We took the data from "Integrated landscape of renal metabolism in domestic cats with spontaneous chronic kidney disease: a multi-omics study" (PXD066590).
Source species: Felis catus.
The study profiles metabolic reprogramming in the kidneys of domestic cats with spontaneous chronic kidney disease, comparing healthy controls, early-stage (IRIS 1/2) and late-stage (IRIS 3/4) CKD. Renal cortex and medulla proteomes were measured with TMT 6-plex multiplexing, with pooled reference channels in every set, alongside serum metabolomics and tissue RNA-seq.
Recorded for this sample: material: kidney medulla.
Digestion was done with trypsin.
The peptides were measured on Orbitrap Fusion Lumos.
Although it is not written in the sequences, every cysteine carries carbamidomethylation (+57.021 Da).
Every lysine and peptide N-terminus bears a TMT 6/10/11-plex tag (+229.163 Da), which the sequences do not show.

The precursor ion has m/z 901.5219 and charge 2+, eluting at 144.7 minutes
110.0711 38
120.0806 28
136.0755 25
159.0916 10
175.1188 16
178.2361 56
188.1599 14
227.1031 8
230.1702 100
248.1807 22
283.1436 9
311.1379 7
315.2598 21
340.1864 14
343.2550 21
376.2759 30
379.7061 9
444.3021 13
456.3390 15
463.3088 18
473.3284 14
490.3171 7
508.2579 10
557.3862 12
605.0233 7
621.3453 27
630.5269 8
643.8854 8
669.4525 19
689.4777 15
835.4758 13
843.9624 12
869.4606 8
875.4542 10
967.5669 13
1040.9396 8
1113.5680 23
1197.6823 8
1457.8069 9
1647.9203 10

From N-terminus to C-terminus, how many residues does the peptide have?
The peptide is 11 residues long.

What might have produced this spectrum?
ITLYDYDLLSK
Posterior probability: 99%
Lower-ranked matches: n/a

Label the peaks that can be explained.
136.0755  immonium Y
230.1702  tag ion
315.2598  a1
343.2550  b1
376.2759  y1
444.3021  b2
463.3088  y2
557.3862  b3
689.4777  y4
835.4758  b5
967.5669  y6
1113.5680  b7

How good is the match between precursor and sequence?
The theoretical m/z is 901.5212, which gives an error of +0.7 ppm.

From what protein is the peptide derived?
C2 domain-containing protein (DYSF, A0ABI7XT33), residues 1686 to 1696.